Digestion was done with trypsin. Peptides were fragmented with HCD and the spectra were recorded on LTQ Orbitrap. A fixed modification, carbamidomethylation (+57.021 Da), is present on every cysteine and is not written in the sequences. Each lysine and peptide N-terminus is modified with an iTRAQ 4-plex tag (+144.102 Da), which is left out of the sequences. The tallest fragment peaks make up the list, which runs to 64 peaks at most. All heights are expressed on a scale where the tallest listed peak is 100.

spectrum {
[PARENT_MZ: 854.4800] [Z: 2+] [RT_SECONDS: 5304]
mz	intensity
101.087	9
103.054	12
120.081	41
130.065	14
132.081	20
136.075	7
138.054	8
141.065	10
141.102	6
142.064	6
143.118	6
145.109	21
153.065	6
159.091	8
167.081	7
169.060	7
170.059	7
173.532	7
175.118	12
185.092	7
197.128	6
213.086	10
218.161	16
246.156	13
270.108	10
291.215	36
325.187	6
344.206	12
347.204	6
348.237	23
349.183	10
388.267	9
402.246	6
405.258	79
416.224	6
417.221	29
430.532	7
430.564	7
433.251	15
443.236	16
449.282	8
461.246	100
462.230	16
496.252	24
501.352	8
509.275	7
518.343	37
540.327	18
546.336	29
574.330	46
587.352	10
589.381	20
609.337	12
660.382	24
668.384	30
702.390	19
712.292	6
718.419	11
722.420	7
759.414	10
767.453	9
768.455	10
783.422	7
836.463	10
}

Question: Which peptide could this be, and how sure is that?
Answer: TTNIQGINLLFSSR (high, 99%)

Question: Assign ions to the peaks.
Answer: 175.118 is y1 | 349.183 is y3 | 496.252 is y4 | 609.337 is y5 | 722.420 is y6 | 836.463 is y7 | 246.156 is b1 | 347.204 is b2 | 461.246 is b3 | 574.330 is b4 | 702.390 is b5 | 759.414 is b6 | 443.236 is b3-H2O | 218.161 is a1 | 433.251 is a3 | 546.336 is a4 | 120.081 is immonium F | 145.109 is tag ion

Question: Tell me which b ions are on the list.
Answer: b1, b2, b3, b4, b5 and b6.

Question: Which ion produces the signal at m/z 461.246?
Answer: m/z 461.246 represents b3, namely the first 3 residues (TTN), charge 1+.